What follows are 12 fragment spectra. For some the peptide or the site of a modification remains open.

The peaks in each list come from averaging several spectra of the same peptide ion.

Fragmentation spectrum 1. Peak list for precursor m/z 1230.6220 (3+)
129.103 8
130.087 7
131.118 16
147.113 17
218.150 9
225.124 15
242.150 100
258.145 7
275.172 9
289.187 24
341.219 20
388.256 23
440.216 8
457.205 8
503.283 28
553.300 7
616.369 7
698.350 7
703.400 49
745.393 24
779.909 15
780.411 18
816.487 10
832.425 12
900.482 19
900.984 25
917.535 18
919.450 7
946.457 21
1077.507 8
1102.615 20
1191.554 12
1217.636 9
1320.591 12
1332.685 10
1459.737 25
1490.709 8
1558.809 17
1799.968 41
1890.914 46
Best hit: N[Deamidated]VLAKAYGSTNPIN[Deamidated]VVRATIDGLENMNSPEMVAAK
Posterior probability: 60%
Not ruled out: N[Deamidated]VLAKAYGSTN[Deamidated]PINVVRATIDGLENMNSPEMVAAK, probability 20%; NVLAKAYGSTN[Deamidated]PIN[Deamidated]VVRATIDGLENMNSPEMVAAK, probability 10%
The fragments leave the site open.
Source protein: Small ribosomal subunit protein uS5 (rpsE, P0A7W1)
Protein positions: 122-156
Peak assignments for the leading candidate: 129.103 = y1-H2O; 130.087 = y1-NH3; 147.113 = y1; 218.150 = y2; 242.150 = internal VAA; 289.187 = y3; 388.256 = y4; 440.216 = internal NPIN[Deamidated]; 457.205 = internal PEMV; 745.393 = y7; 832.425 = y8; 900.482 = b17++; 900.984 = b17++ 13C; 946.457 = y9; 1077.507 = y10; 1191.554 = y11; 1320.591 = y12; 1490.709 = y14; 1799.968 = b17; 1890.914 = y18

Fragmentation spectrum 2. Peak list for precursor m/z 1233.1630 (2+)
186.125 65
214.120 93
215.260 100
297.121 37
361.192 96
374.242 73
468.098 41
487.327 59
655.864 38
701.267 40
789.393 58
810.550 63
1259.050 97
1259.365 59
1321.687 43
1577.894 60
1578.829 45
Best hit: NVFAELDVSWDKNHPLLLGVAK
Posterior probability: 90%
Not ruled out: n/a
PTMs: none
Matched intensity: 48%
Source protein: UvrABC system protein C (uvrC, P0A8G0)
Protein positions: 477-498
Peak assignments: 186.125 = a2; 214.120 = b2; 361.192 = b3; 374.242 = y4; 487.327 = y5; 810.550 = y8; 1577.894 = y14

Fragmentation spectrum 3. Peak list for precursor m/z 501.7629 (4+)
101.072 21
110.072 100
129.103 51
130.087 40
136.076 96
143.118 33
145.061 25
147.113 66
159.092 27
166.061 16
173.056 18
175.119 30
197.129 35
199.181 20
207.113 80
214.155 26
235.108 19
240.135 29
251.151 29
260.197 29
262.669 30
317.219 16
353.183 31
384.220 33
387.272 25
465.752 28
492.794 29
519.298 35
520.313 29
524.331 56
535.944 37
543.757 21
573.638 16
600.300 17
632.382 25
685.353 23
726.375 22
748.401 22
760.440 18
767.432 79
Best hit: N[Deamidated]GIIHQLNEHVNNPYIK
Posterior probability: 90%
Not ruled out: n/a
PTMs: deamidation on N1
Matched intensity: 41%
Peak assignments: 101.072 = Q immonium; 110.072 = H immonium; 129.103 = y1-H2O; 130.087 = y1-NH3; 136.076 = Y immonium; 145.061 = a2; 147.113 = y1; 173.056 = b2; 260.197 = y2; 520.313 = y4; 535.944 = y13+++; 573.638 = y14+++; 726.375 = y12-NH3++; 748.401 = y6

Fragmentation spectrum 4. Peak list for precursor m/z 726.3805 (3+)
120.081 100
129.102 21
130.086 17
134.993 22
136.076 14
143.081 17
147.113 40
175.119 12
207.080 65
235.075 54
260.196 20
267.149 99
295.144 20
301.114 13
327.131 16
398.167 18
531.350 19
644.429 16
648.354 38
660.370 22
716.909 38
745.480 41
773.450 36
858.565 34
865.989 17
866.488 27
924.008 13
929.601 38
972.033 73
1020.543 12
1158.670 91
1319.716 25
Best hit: M[Oxidation]SPDNALIYVDNIRDALIK
Posterior probability: 90%
Not ruled out: n/a
PTMs: oxidation on M1
Matched intensity: 51%
Peak assignments: 129.102 = y1-H2O; 130.086 = y1-NH3; 136.076 = Y immonium; 147.113 = y1; 207.080 = a2; 235.075 = b2; 260.196 = y2; 301.114 = internal DNA; 327.131 = internal PDN; 398.167 = internal PDNA; 648.354 = y17+++; 660.370 = y11++; 716.909 = y12++; 773.450 = y13++; 865.989 = y15++; 866.488 = y15++ 13C; 972.033 = y17++; 1319.716 = y11

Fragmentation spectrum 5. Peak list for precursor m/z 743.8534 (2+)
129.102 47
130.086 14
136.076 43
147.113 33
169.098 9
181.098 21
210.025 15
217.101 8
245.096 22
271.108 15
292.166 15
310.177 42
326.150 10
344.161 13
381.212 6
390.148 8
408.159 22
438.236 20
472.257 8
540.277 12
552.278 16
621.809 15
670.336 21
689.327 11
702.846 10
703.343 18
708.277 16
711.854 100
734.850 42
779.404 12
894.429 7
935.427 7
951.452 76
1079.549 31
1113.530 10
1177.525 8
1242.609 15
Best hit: M[Oxidation]PYKGDNINGAYK
Posterior probability: 99%
Not ruled out: n/a
PTMs: oxidation on M1
Matched intensity: 87%
Peak assignments: 129.102 = y1-H2O; 130.086 = y1-NH3; 136.076 = Y immonium; 147.113 = y1; 181.098 = b2-CH4SO; 217.101 = a2; 245.096 = b2; 292.166 = y2-H2O; 310.177 = y2; 344.161 = b3-CH4SO; 381.212 = y3; 390.148 = b3-H2O; 408.159 = b3; 438.236 = y4; 472.257 = b4-CH4SO; 540.277 = y10++; 552.278 = y5; 621.809 = y11++; 670.336 = y12++; 711.854 = prec-CH4SO++; 734.850 = prec-H2O++; 779.404 = y7; 894.429 = y8; 935.427 = b8; 951.452 = y9; 1079.549 = y10; 1113.530 = b11-CH4SO; 1177.525 = b11; 1242.609 = y11

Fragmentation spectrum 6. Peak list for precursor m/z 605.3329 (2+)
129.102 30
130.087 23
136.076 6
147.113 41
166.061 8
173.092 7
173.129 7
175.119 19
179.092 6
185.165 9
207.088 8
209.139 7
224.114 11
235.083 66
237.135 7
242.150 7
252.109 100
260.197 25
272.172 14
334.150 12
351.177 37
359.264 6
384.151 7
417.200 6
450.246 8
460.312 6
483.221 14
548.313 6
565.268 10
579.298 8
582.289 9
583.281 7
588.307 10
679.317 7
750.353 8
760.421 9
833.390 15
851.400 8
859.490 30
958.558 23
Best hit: NHVVDNATVIK
Posterior probability: 99%
Not ruled out: n/a
PTMs: none
Matched intensity: 78%
Source protein: Periplasmic serine endoprotease DegP (degP, P0C0V0)
Protein positions: 130-140
Peak assignments: 129.102 = y1-H2O; 130.087 = y1-NH3; 147.113 = y1; 173.092 = internal AT; 209.139 = internal HV-CO; 224.114 = a2; 235.083 = b2-NH3; 237.135 = internal HV; 252.109 = b2; 260.197 = y2; 334.150 = b3-NH3; 351.177 = b3; 359.264 = y3; 417.200 = b8-H2O++; 450.246 = b4; 460.312 = y4; 548.313 = y10++; 565.268 = b5; 679.317 = b6; 750.353 = b7; 760.421 = y7; 833.390 = b8-H2O; 851.400 = b8; 859.490 = y8; 958.558 = y9

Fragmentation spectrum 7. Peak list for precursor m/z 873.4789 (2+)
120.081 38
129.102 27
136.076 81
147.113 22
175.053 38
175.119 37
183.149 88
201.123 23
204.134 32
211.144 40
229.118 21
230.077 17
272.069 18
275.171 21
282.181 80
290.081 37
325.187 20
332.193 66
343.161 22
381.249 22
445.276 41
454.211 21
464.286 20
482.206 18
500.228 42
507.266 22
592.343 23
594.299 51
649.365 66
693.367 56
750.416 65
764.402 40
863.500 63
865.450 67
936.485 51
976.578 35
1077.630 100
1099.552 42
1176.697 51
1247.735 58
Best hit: [Acetyl]-MN[Deamidated]PIAVTLLTGFLGAGK
Posterior probability: 99%
Not ruled out: n/a
PTMs: acetylation on the N-terminus and deamidation on N2
Matched intensity: 61%
Source protein: Zinc chaperone YjiA (yjiA, P24203)
Protein positions: 1-17
Peak assignments: 120.081 = F immonium; 129.102 = y1-H2O; 147.113 = y1; 183.149 = internal PI-CO; 201.123 = internal VT; 204.134 = y2; 211.144 = internal PI; 275.171 = y3; 282.181 = internal PIA; 332.193 = y4; 381.249 = internal PIAV; 445.276 = y5; 592.343 = y6; 649.365 = y7; 750.416 = y8; 863.500 = y9; 865.450 = b8-H2O; 976.578 = y10; 1077.630 = y11; 1176.697 = y12; 1247.735 = y13

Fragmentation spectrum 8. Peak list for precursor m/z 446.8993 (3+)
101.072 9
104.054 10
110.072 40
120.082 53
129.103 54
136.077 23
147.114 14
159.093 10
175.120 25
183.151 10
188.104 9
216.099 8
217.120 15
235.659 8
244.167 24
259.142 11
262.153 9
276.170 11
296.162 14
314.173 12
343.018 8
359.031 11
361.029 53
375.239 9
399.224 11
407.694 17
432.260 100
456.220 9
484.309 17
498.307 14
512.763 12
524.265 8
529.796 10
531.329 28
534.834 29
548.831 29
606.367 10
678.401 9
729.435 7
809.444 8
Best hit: NTGKEMFVGVTR
Posterior probability: 99%
Not ruled out: n/a
PTMs: none
Matched intensity: 37%
Peak assignments: 104.054 = M immonium; 120.082 = F immonium; 175.120 = y1; 188.104 = a2; 216.099 = b2; 259.142 = y2-NH3; 276.170 = y2; 375.239 = y3; 432.260 = y4; 531.329 = y5; 678.401 = y6; 809.444 = y7

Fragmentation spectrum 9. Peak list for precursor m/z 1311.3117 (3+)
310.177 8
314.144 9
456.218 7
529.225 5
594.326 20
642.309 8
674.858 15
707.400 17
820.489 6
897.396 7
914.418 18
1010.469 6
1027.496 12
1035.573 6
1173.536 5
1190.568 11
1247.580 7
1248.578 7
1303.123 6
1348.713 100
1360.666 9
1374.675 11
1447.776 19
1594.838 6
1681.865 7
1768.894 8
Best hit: NQAAAMGGNVIYGISSPSQGM[Oxidation]LSSFVPTDSQIIGQVYK
Posterior probability: 90%
Not ruled out: n/a
PTMs: oxidation on M21
Matched intensity: 95%
Source protein: Uncharacterized protein YjeI (yjeI, P0AF70)
Protein positions: 77-114
Peak assignments: 310.177 = y2; 314.144 = b3; 456.218 = b5; 529.225 = internal PTDSQ; 594.326 = y5; 642.309 = internal PTDSQI; 674.858 = y12++; 707.400 = y6; 820.489 = y7; 897.396 = b10-NH3; 914.418 = b10; 1010.469 = b11-NH3; 1027.496 = b11; 1035.573 = y9; 1173.536 = b12-NH3; 1190.568 = b12; 1247.580 = b13; 1248.578 = b13 13C; 1348.713 = y12; 1360.666 = b14; 1447.776 = y13; 1594.838 = y14; 1681.865 = y15; 1768.894 = y16

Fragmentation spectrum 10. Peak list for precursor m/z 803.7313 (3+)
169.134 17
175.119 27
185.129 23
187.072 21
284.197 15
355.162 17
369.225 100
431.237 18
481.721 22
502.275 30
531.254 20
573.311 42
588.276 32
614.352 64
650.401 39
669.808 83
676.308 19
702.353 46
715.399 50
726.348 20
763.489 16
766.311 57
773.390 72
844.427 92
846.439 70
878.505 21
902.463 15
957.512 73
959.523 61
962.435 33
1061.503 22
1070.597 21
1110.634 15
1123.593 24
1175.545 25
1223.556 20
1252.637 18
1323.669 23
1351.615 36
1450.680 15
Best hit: NADHAEQPVVN[Deamidated]YLLAAEAAQQR
Posterior probability: 99%
Not ruled out: n/a
PTMs: deamidation on N11
Matched intensity: 44%
Source protein: Protein HemY (hemY, P0ACB7)
Protein positions: 110-131
Peak assignments: 175.119 = y1; 185.129 = internal LA; 187.072 = internal AD; 355.162 = internal EQP; 431.237 = y3; 481.721 = b9++; 502.275 = y4; 531.254 = b10++; 573.311 = y5; 702.353 = y6; 766.311 = b7; 773.390 = y7; 844.427 = y8; 957.512 = y9; 962.435 = b9; 1061.503 = b10; 1070.597 = y10

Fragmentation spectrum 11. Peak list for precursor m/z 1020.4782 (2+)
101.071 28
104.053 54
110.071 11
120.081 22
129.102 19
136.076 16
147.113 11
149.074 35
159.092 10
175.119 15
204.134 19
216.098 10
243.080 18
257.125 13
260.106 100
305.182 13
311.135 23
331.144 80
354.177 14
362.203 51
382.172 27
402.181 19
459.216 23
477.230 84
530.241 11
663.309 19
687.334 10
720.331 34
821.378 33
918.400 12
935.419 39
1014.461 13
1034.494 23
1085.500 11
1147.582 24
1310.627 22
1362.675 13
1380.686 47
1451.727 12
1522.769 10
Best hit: MQAAGAQ[Deamidated]AYLVNTGWN[Deamidated]GTGK
Posterior probability: 99%
Not ruled out: n/a
PTMs: deamidation on Q7 and deamidation on N16
Matched intensity: 72%
Source protein: Phosphoenolpyruvate carboxykinase (ATP) (pckA, P22259)
Protein positions: 429-448
Peak assignments: 101.071 = Q immonium; 104.053 = M immonium; 129.102 = y1-H2O; 136.076 = Y immonium; 147.113 = y1; 159.092 = W immonium; 204.134 = y2; 216.098 = internal NT; 243.080 = b2-NH3; 260.106 = b2; 305.182 = y3; 331.144 = b3; 362.203 = y4; 402.181 = b4; 477.230 = y5; 530.241 = b6; 663.309 = y6; 720.331 = y7; 821.378 = y8; 918.400 = y9-NH3; 935.419 = y9; 1034.494 = y10; 1147.582 = y11; 1310.627 = y12

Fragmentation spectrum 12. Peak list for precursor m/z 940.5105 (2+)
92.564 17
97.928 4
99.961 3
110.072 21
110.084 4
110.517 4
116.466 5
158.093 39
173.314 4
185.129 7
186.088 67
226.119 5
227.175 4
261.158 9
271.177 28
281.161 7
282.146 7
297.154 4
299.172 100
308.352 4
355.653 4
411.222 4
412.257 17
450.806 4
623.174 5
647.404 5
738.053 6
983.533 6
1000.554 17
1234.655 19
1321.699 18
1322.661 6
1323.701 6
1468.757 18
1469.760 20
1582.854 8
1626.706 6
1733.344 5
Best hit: NAIIFSPHPRAKDATNK
Posterior probability: 90%
Not ruled out: n/a
PTMs: none
Matched intensity: 74%
Source protein: Bifunctional aldehyde-alcohol dehydrogenase AdhE (adhE, P0A9Q7)
Protein positions: 132-148
Peak assignments: 110.072 = H immonium; 158.093 = a2; 185.129 = internal AI; 186.088 = b2; 227.175 = internal II; 261.158 = y2; 271.177 = a3; 281.161 = b3-H2O; 282.146 = b3-NH3; 299.172 = b3; 412.257 = b4; 983.533 = y9-NH3; 1000.554 = y9; 1321.699 = y12; 1468.757 = y13; 1469.760 = y13 13C

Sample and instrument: The specimen is from Escherichia coli. Frag. method: HCD.